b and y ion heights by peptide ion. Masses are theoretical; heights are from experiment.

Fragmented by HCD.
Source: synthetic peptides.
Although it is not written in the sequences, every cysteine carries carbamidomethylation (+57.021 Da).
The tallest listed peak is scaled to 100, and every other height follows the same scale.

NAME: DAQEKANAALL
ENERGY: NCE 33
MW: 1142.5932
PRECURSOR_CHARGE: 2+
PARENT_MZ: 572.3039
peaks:
(1012.5058 5) b10
(899.4218 43) b9
(828.3846 38) b8
(757.3475 16) b7
(700.4352 3) y7
(643.3046 15) b6
(572.2675 6) b5
(450.2145 6) b9 2+
(444.1725 21) b4
(414.6960 47) b8 2+
(379.1774 17) b7 2+
(316.2231 1) y3
(315.1299 19) b3
(245.1860 100) y2
(187.0713 25) b2
(132.1019 51) y1

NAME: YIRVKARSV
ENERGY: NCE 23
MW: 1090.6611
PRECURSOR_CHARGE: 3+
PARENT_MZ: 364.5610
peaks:
(660.4191 2) b5
(659.4199 1) y6
(560.3515 4) y5
(532.3242 3) b4
(464.8062 100) y8 2+
(433.2558 8) b3
(432.2565 24) y4
(408.2641 50) y7 2+
(366.2318 1) b6 2+
(361.2194 2) y3
(330.7132 4) b5 2+
(280.6794 1) y5 2+
(277.1547 2) b2
(217.1315 1) b3 2+

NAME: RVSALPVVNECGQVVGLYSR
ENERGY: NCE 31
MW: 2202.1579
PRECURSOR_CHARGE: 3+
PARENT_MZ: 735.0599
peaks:
(1480.7213 3) y13
(1410.7158 5) b13
(1381.6528 14) y12
(1282.6572 4) b12
(1267.6100 11) y11
(1225.6357 3) b11
(1138.5674 29) y10
(1065.6051 20) b10
(978.5367 39) y9
(936.5625 18) b9
(921.5153 9) y8
(822.5196 51) b8
(793.4567 37) y7
(755.3958 6) b14 2+
(723.4512 77) b7
(705.8616 4) b13 2+
(694.3882 84) y6
(641.8323 2) b12 2+
(624.3828 2) b6
(595.3198 80) y5
(569.7873 1) y10 2+
(538.2984 9) y4
(533.3062 13) b10 2+
(527.3300 100) b5
(468.7849 3) b9 2+
(425.2143 31) y3
(414.2459 8) b4
(411.7634 6) b8 2+
(362.2292 5) b7 2+
(343.2088 1) b3
(312.6950 18) b6 2+
(262.1510 16) y2
(256.1768 1) b2
(175.1190 7) y1

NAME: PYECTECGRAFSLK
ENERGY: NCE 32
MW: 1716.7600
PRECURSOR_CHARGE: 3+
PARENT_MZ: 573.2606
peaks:
(1328.6085 7) y11
(1168.5779 12) y10
(1153.4401 1) b9
(1067.5303 10) y9
(938.4877 14) y8
(810.8609 100) y13 2+
(786.3345 2) b13 2+
(780.2869 1) b6
(778.4570 9) y7
(729.3292 93) y12 2+
(686.2764 4) b11 2+
(664.8079 56) y11 2+
(651.2443 1) b5
(612.7422 8) b10 2+
(584.7926 13) y10 2+
(577.2237 4) b9 2+
(565.3344 5) y5
(550.1966 3) b4
(534.2687 4) y9 2+
(494.2973 3) y4
(469.7475 6) y8 2+
(390.1660 13) b3
(389.7321 1) y7 2+
(347.2289 11) y3
(261.1234 34) b2
(260.1969 13) y2
(147.1128 46) y1

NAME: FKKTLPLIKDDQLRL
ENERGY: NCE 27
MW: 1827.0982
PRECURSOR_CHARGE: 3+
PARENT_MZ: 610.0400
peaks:
(1210.7155 6) y10
(1000.5786 6) y8
(941.6182 9) b8
(887.4945 19) y7
(841.0222 4) y14 2+
(828.5342 9) b7
(776.9747 100) y13 2+
(759.3995 29) y6
(712.9272 30) y12 2+
(662.4034 9) y11 2+
(650.3872 5) b11 2+
(644.3726 8) y5
(618.3973 6) b5
(605.8613 37) y10 2+
(592.8737 4) b10 2+
(535.3602 5) b9 2+
(529.3456 10) y4
(500.7929 6) y8 2+
(471.3128 8) b8 2+
(444.2509 16) y7 2+
(414.7707 8) b7 2+
(404.2656 4) b3
(401.2871 3) y3
(358.2287 1) b6 2+
(288.2030 1) y2
(276.1707 30) b2
(132.1019 4) y1

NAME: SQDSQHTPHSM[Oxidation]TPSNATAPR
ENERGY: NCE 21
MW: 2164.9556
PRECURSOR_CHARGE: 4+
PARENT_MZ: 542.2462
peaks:
(861.8605 25) b16 2+
(826.3419 68) b15 2+
(769.3204 30) b14 2+
(716.3686 4) y7
(677.2780 42) b12 2+
(650.9623 4) y18 3+
(629.3365 21) y6
(608.5920 9) b17 3+
(574.9094 68) b16 3+
(551.2303 11) b15 3+
(546.2155 4) b5
(515.2936 32) y5
(513.2161 11) b14 3+
(451.8545 8) b12 3+
(444.2565 100) y4
(407.2143 4) y8 2+
(343.2088 60) y3
(315.1719 9) y6 2+
(272.1717 23) y2
(258.1505 8) y5 2+
(222.6319 11) y4 2+
(216.0979 6) b2
(175.1190 2) y1
(172.1080 4) y3 2+

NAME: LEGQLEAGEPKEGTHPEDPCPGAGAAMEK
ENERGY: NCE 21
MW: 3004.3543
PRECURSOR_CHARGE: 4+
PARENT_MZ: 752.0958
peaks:
(1088.4863 22) y11
(964.7640 22) y28 3+
(921.7498 100) y27 3+
(860.0565 22) y25 3+
(831.4029 22) y9
(822.3618 11) y24 3+
(725.6602 22) b20 3+
(670.3406 11) b6
(416.2051 22) y9 2+
(243.1339 56) b2

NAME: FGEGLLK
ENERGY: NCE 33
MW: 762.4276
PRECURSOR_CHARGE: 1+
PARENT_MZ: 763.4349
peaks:
(617.3293 15) b6
(616.3665 38) y6
(559.3450 34) y5
(504.2453 72) b5
(430.3024 84) y4
(391.1612 78) b4
(373.2809 23) y3
(334.1397 37) b3
(260.1969 100) y2
(205.0972 28) b2
(147.1128 50) y1

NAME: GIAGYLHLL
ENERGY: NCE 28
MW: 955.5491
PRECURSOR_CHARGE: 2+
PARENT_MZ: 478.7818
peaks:
(786.4509 100) y7
(715.4138 45) y6
(658.3923 13) y5
(495.3289 16) y4
(393.7291 7) y7 2+
(382.2449 37) y3
(329.6998 5) y5 2+
(299.1714 2) b4
(245.1860 2) y2
(242.1499 11) b3
(171.1128 64) b2
(132.1019 5) y1

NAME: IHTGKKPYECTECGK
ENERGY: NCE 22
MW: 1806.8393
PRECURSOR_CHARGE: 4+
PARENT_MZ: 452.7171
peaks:
(754.2858 13) y6
(658.3268 13) b11 2+
(607.8030 13) b10 2+
(594.2552 53) y5
(565.5923 47) y14 3+
(527.7877 20) b9 2+
(519.9061 27) y13 3+
(493.2075 100) y4
(482.2345 20) b12 3+
(439.2203 20) b11 3+
(409.2194 13) b4
(405.5378 40) b10 3+
(377.6465 13) y6 2+
(364.1649 100) y3
(352.1979 20) b3
(297.6312 7) y5 2+
(251.1503 40) b2
(204.1343 13) y2